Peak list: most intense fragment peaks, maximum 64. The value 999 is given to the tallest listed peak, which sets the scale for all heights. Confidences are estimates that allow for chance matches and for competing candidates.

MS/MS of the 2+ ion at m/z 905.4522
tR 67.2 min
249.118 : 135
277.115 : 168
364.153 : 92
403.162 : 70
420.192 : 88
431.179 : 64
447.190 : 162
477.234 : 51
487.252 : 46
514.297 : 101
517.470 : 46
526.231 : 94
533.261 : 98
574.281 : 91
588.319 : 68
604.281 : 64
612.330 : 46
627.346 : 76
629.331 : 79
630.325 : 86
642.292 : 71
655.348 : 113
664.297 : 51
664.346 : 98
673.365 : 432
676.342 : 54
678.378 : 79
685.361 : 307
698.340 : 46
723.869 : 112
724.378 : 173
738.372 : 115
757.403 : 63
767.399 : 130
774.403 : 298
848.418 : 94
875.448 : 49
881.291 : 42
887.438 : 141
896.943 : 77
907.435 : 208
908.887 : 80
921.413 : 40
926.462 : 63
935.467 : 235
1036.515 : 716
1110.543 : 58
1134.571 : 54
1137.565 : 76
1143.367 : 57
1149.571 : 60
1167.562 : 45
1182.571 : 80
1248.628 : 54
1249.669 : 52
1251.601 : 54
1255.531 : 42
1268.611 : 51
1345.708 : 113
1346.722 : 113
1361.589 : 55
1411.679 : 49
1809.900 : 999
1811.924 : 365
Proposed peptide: EFSTPLVTSYGNPELR
Confidence in the match: very high, 99%
Formula: C81H124N20O27 | Backbone bonds with an ion: 9 of 15 | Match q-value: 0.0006
Explained peaks: 514.297 [y4]; 685.361 [y6]; 848.418 [y7]; 935.467 [y8]; 1036.515 [y9]; 1345.708 [y12]; 673.365 [y12^2]; 723.869 [y13^2]; 767.399 [y14^2]; 277.115 [b2]; 364.153 [b3]; 774.403 [b7]; 875.448 [b8]; 1182.571 [b11]; 664.346 [y12-18^2]; 447.190 [b4-18]; 896.943 [precursor-17^2]; 1809.900 [precursor]; 1346.722 [y12 isotope]

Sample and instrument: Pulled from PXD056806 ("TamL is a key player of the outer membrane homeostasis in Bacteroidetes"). The sample comes from Flavobacterium johnsoniae. Recorded for this sample: medium: CYE medium. The protease used was trypsin. The measurements were made on timsTOF Pro.